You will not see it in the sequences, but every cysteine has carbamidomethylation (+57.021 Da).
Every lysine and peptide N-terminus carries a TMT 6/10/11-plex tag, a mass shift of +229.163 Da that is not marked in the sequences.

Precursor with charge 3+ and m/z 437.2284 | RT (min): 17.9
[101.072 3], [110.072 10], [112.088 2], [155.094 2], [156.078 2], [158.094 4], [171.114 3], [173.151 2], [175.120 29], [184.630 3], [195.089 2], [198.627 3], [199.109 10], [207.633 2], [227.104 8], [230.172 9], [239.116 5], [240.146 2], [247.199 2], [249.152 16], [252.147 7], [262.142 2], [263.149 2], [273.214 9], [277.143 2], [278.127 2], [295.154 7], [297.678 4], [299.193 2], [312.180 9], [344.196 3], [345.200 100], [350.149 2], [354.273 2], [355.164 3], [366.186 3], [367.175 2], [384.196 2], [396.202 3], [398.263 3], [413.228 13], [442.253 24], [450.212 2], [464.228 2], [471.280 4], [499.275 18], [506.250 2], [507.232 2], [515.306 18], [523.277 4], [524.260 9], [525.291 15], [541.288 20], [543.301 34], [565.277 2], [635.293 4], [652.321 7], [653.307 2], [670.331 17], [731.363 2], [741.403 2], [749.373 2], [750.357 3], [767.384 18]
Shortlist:
1. DPTPEQTHR, probability 0.99
Modifications: only the fixed ones; Elemental formula: C52[13C]4H89N16[15N]O19; Theoretical neutral mass: 1308.6625 Da; Intensity explained: 78%; Backbone bonds with an ion: 8 of 8; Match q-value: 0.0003; From protein: Alpha-2-antiplasmin (SERPINF2, P08697); Precursor neutral mass: 1308.663 Da; Residues whose order the peaks leave open: none
Peak assignments: 101.072: imm(Q), 110.072: imm(H), 112.088: imm(R-NH3), 158.094: y1-NH3+, 171.114: internal PT-CO, 175.120: y1+, 199.109: internal PT, 227.104: internal PE, 230.172: whole tag, 239.116: internal TH, 262.142: y4-H2O++, 295.154: y2-NH3+, 312.180: y2+, 345.200: b1+, 355.164: internal PEQ, 367.175: internal QTH, 384.196: y6++, 396.202: y3-NH3+, 413.228: y3+, 442.253: b2+, 515.306: a3+, 523.277: y4-H2O+, 524.260: y4-NH3+, 525.291: b3-H2O+, 541.288: y4+, 543.301: b3+, 652.321: y5-H2O+, 653.307: y5-NH3+, 670.331: y5+, 749.373: y6-H2O+, 750.357: y6-NH3+, 767.384: y6+

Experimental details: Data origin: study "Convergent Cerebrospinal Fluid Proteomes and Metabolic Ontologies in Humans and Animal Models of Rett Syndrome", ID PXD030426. The study's record names Homo sapiens and Rattus norvegicus. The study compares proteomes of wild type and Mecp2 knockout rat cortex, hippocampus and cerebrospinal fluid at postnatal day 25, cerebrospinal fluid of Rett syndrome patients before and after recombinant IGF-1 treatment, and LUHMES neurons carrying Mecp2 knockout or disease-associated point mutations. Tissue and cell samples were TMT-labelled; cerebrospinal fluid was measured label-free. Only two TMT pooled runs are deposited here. Protease used: trypsin. Spectra were acquired by HCD fragmentation; the instrument was Orbitrap Fusion Lumos.